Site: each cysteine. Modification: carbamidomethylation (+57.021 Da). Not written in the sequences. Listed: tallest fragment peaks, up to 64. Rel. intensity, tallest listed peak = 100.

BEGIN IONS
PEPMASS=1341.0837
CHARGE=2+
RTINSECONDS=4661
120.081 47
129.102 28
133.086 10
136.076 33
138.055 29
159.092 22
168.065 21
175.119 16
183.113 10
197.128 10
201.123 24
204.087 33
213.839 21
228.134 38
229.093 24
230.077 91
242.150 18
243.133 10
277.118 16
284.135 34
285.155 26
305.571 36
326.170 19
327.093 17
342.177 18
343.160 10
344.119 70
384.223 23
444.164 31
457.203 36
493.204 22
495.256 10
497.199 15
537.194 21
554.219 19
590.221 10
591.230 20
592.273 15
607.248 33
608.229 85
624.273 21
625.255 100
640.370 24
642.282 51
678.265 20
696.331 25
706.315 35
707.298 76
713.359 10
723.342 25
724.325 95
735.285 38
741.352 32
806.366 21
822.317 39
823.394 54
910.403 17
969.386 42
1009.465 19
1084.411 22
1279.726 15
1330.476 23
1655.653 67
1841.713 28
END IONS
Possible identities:
#1 DNNLGGAVVWPLDMDDFSGSFCHQ: 90%
Modifications: only the fixed ones; Chemical formula: C116H165N31O39S2; Theoretical neutral mass: 2680.1322 Da; Precursor mass error: +7.7 ppm; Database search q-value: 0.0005; Precursor neutral mass: 2680.153 Da; Residues the ladder does not order: D1-N2, G5-A7, P11-D13, M14-D15, H23-Q24
Fragment assignments: imm(F) = 120.08 | imm(W) = 159.09 | internal-NL = 228.13 | internal-NN = 229.09 | b2 = 230.08 | y2 = 284.14 | internal-NLG = 285.16 | internal-PLD = 326.17 | b3-NH3 = 327.09 | internal-NNL = 342.18 | b3 = 344.12 | y3 = 444.16 | b4 = 457.20 | b5-NH3 = 497.20 | b6-NH3 = 554.22 | y4 = 591.23 | b7-H2O = 624.27 | b7-NH3 = 625.26 | b7 = 642.28 | y5 = 678.27 | a8 = 713.36 | b8-H2O = 723.34 | b8-NH3 = 724.33 | y6 = 735.29 | b8 = 741.35 | y7 = 822.32 | b9-NH3 = 823.39 | y8 = 969.39 | b10-NH3 = 1009.47 | y9 = 1084.41 | y11 = 1330.48 | y14 = 1655.65 | y15 = 1841.71

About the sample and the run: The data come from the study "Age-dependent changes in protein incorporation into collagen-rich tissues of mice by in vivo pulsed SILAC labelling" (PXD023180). Species: Mus musculus. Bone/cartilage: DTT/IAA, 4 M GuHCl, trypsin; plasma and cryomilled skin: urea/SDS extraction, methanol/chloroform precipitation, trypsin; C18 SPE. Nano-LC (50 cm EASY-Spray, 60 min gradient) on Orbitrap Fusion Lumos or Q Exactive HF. Sample conditions: treatment: pulsed SILAC heavy lysine diet. Protein digestion was performed with trypsin. For these spectra the fragmentation method was HCD.